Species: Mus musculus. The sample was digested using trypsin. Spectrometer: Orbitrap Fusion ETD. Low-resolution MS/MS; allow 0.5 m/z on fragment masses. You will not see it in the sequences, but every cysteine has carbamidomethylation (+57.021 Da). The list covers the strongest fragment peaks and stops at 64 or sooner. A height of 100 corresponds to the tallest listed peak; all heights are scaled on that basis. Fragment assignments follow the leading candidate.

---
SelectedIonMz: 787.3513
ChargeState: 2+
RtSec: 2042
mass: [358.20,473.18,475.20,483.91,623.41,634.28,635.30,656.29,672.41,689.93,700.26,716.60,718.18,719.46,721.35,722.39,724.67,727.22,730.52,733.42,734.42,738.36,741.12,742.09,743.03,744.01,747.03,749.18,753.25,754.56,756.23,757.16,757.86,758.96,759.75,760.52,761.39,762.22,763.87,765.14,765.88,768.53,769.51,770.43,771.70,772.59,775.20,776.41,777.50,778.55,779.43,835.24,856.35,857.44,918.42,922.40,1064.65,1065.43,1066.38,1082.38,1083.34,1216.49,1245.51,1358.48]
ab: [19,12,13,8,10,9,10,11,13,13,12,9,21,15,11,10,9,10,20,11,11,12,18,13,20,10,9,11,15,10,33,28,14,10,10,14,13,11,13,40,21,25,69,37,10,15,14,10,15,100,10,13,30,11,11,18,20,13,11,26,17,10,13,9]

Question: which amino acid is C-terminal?
K, lysine.

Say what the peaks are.
- y(4), 358.20
- y(5), 473.18
- y(9), 922.40
- y(10), 1082.38
- y(11), 1245.51
- y(11)^2, 623.41
- y(12), 1358.48
- b(10), 1216.49
- b(4)-NH3, 475.20
- b(5)-H2O, 634.28
- b(5)-NH3, 635.30
- y(7) or b(6)-H2O, 721.35
- y(8) or b(7)-H2O, 835.24
- parent-H2O^2, 778.55

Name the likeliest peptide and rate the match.
QSLYCSNTFDGPGK
Assignment confidence: 99%

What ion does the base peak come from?
The peak at m/z 778.55 is the ion parent-H2O^2, which here means the whole peptide after loss of water.